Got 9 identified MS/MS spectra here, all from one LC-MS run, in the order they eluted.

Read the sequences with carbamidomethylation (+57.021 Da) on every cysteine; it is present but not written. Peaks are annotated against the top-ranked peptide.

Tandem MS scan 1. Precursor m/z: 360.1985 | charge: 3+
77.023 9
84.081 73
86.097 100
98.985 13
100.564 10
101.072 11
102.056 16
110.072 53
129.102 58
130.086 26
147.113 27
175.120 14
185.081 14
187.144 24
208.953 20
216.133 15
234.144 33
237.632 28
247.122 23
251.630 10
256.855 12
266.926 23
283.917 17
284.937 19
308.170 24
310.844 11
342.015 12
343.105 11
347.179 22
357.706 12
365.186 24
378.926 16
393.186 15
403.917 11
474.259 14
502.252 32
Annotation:
  147.113 y1 +K
  234.144 y2 +S
  502.252 b4
  251.630 b4^2
  308.170 b5^2 +L
  357.706 b6^2 +V
  129.102 y1-H2O
  130.086 y1-NH3
  216.133 y2-H2O
  347.179 b3-H2O
  474.259 a4
  84.081 Imm-K-NH3
  86.097 Imm-L/I
  101.072 Imm-Q
  110.072 Imm-H
Top hit: HVQHLVMSK (confidence 99%)
Calculated mass: 1077.5753 Da
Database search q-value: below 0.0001
Protein: Spore membrane component (BATR1942_09340, A0ABM5LYI6)

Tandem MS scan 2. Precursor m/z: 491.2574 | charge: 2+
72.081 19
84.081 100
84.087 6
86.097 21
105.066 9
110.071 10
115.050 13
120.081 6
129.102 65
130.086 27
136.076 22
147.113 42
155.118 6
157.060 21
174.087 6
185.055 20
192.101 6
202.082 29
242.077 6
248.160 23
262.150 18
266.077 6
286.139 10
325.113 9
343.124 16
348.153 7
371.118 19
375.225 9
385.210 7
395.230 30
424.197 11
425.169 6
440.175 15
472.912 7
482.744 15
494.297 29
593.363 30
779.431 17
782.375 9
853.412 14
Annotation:
  147.113 y1 +K
  375.225 y3 +LD
  782.375 y6 +EFM
  853.412 y7 +A
  129.102 y1-H2O
  130.086 y1-NH3
  482.744 prec-NH3^2
  84.081 Imm-K-NH3
  86.097 Imm-L/I
  120.081 Imm-F
Top hit: KAEFMLDK (confidence 90%)
Calculated mass: 980.5001 Da
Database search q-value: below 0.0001
Protein: Ribonuclease R (rnr, A0ABM5M0Y5)
Probable co-eluting peptide: SNGEVVFTK, charge 2, m/z 490.75; its peaks: b2 202.082, y2 248.160, y3 395.230, y4 494.297, y5 593.363, y7 779.431

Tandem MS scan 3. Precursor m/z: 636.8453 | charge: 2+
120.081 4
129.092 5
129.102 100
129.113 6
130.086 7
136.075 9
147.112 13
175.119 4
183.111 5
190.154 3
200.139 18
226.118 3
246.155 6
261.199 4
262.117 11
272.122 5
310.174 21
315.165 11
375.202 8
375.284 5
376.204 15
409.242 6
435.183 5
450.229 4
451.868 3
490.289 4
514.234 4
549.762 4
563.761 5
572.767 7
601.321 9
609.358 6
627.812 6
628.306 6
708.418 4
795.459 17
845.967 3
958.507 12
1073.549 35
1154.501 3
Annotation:
  147.112 y1 +K
  310.174 y2 +Y
  409.242 y3 +V
  609.358 y5 +SL
  708.418 y6 +V
  795.459 y7 +S
  958.507 y8 +Y
  1073.549 y9 +D
  601.321 y10^2 +K
  200.139 b2 +AK
  315.165 b3 +D
  129.102 y1-H2O
  130.086 y1-NH3
  183.111 b2-NH3
  136.075 Imm-Y
Top hit: AKDYSVSLVYK (confidence 99%)
Calculated mass: 1271.6762 Da
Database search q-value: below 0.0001
Protein: Histidine--tRNA ligase (hisS, A0ABM5LZI4)

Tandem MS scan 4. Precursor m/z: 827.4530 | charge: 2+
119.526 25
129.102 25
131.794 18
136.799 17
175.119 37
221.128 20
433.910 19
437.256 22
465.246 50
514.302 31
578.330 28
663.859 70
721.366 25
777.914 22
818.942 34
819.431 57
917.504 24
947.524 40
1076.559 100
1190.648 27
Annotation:
  175.119 y1 +R
  514.302 y4 +PLE
  819.431 y7 +GTF
  947.524 y8 +K
  1076.559 y9 +E
  663.859 y11^2 +HI
  721.366 y12^2 +D
  777.914 y13^2 +L
  465.246 b4
  578.330 b5 +I
  818.942 prec-NH3^2
Top hit: VLDHIEKGTFPLER (confidence 99%)
Calculated mass: 1652.8886 Da
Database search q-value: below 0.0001
Protein: ATP-dependent RNA helicase DbpA (dbpA, A0ABN3ZFV8)

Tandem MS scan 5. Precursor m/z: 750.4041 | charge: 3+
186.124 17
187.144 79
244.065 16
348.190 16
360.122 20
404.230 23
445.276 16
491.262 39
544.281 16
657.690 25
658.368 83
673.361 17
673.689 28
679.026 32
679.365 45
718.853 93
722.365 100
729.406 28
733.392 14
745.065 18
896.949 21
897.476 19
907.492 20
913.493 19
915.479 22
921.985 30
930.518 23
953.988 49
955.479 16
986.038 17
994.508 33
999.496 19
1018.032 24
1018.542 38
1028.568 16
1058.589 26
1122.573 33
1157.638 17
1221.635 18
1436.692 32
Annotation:
  722.365 y6
  907.492 y8 +GK
  994.508 y9 +S
  1122.573 y10 +Q
  1221.635 y11 +V
  896.949 y16^2
  953.988 y17^2 +N
  1018.032 y18^2 +K
  679.026 y18^3
  915.479 b8
  1028.568 b9 +L
  658.368 y6-CH4SO
  930.518 y9-CH4SO
  1157.638 y11-CH4SO
  921.985 y17-CH4SO^2
  986.038 y18-CH4SO^2
  897.476 b8-H2O
  187.144 a2
  679.365 y18^3 M+1
  1018.542 y18^2 M+1
Top hit: TLKNDETLLVQSGKPVGM(ox)FR (confidence 90%)
Calculated mass: 2248.1886 Da
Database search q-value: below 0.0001
Protein: Urocanate hydratase (hutU, A0ABM5M2R1)

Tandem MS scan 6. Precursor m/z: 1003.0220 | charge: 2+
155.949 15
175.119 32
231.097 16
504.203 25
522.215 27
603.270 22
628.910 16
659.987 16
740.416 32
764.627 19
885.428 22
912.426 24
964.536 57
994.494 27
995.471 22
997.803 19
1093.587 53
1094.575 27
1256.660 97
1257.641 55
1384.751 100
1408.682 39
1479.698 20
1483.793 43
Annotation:
  175.119 y1 +R
  964.536 y8
  1093.587 y9 +E
  1256.660 y10 +Y
  1384.751 y11 +K
  1483.793 y12 +V
  522.215 b5
  504.203 b5-H2O
  603.270 b6-H2O
  994.494 prec-NH3^2
  231.097 internal-TE
Top hit: YAGTEVKYEGTEYLILR (confidence 90%)
Calculated mass: 2004.0204 Da
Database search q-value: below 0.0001
Protein: Co-chaperonin GroES (groES, A0ABM5LTG4)

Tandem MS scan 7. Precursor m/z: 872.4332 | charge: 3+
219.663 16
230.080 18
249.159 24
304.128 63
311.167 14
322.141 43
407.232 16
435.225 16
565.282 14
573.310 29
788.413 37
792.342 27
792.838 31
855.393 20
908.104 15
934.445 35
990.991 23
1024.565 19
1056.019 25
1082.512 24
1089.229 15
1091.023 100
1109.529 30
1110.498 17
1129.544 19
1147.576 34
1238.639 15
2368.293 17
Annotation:
  788.413 y6
  1109.529 y9 +GTY
  990.991 y17^2
  1091.023 y19^2 +AE
  1147.576 y20^2 +I
  322.141 b3 +ASY
  435.225 b4 +I
  934.445 b9
  1082.512 y19-NH3^2
  304.128 b3-H2O
  407.232 a4
Top hit: ASYIAELDASDIEKGTYPHYMLK (confidence 90%)
Calculated mass: 2614.2625 Da
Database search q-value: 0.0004
Protein: Glutamine--fructose-6-phosphate aminotransferase [isomerizing] (glmS, A0ABM5M438)

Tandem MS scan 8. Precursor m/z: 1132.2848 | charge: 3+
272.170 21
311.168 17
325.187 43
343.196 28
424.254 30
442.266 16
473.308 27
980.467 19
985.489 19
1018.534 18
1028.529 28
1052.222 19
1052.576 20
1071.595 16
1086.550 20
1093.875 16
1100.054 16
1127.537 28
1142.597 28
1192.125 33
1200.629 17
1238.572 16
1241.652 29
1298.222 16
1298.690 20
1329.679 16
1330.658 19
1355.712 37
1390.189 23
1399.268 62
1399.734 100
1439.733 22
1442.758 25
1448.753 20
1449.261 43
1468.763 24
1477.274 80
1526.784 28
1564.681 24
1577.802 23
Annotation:
  473.308 y4
  1071.595 y10
  1200.629 y11 +E
  1329.679 y12 +E
  1442.758 y13 +L
  1028.529 y18^2
  1142.597 y20^2 +LD
  1192.125 y21^2 +V
  1241.652 y22^2 +V
  1298.222 y23^2 +I
  1355.712 y24^2 +D
  1399.268 y25^2 +S
  1448.753 y26^2 +V
  1477.274 y27^2 +G
  1526.784 y28^2 +V
  343.196 b4
  442.266 b5 +V
  1439.733 y26-H2O^2
  1468.763 y27-NH3^2
  325.187 b4-H2O
  424.254 b5-H2O
  1449.261 y26^2 M+1
Top hit: AGITVGVSDIVVLDDKQEILEEAQGKVDNVLK (confidence 90%)
Calculated mass: 3393.8243 Da
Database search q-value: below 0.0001
Protein: DNA-directed RNA polymerase subunit beta' (rpoC, A0ABM5M3F4)

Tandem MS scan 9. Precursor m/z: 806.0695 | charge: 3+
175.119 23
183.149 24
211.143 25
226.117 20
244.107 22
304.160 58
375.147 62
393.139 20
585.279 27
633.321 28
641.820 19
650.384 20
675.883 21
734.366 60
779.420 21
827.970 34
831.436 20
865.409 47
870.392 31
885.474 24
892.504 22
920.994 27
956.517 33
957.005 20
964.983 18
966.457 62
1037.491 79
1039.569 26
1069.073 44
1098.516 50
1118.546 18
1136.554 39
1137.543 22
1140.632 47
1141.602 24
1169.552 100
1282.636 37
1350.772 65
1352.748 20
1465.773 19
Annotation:
  650.384 y5
  779.420 y6 +E
  892.504 y7 +L
  1039.569 y8 +F
  1140.632 y9 +T
  1350.772 y11 +PI
  675.883 y11^2
  1465.773 y12 +D
  964.983 y16^2
  375.147 b3 +MGW
  393.139 internal-DYN
Top hit: MGWLADYNDPITFLELFKDK (confidence 90%)
Calculated mass: 2415.1821 Da
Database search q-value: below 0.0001
Protein: Oligopeptide ABC transporter (Binding lipoprotein) (BATR1942_03350, A0ABM5LUU7)

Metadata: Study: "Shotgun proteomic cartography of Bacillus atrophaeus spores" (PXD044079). Source species: Bacillus atrophaeus ATCC 9372. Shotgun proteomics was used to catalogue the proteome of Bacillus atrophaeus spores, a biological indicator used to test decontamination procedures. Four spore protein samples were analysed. The sample: strain: ATCC 9372; material: spores; extract: SDS-PAGE single band, trypsin digest. Digestion of the proteins employed trypsin. Tandem mass spectra were obtained on Q Exactive HF.